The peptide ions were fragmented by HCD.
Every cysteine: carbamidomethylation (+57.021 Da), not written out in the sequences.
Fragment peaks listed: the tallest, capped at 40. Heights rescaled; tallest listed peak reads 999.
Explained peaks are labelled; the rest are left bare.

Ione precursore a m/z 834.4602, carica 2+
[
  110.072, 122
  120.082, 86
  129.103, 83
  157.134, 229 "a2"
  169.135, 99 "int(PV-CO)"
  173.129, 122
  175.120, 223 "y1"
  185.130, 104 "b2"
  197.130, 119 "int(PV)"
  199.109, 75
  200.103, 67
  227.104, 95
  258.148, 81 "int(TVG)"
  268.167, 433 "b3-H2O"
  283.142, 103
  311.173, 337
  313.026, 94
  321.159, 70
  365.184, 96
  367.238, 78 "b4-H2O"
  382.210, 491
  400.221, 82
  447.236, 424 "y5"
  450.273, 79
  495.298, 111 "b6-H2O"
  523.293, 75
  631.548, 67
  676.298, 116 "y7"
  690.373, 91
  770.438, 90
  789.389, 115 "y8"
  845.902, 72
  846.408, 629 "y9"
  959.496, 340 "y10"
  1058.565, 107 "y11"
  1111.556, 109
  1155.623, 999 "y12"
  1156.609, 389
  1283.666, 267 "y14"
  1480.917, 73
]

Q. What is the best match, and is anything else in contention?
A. AITVGAPVIGLNDSGGAR
ID confidence: 0.99

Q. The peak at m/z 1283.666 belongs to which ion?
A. m/z 1283.666 represents y14, namely the last 14 residues (GAPVIGLNDSGGAR), charge 1+.

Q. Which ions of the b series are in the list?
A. b2.

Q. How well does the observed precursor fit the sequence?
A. Against the calculated m/z of 834.4574, the error is +3.4 ppm.

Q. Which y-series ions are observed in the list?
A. y1, y5, y7, y8, y9, y10, y11, y12 and y14.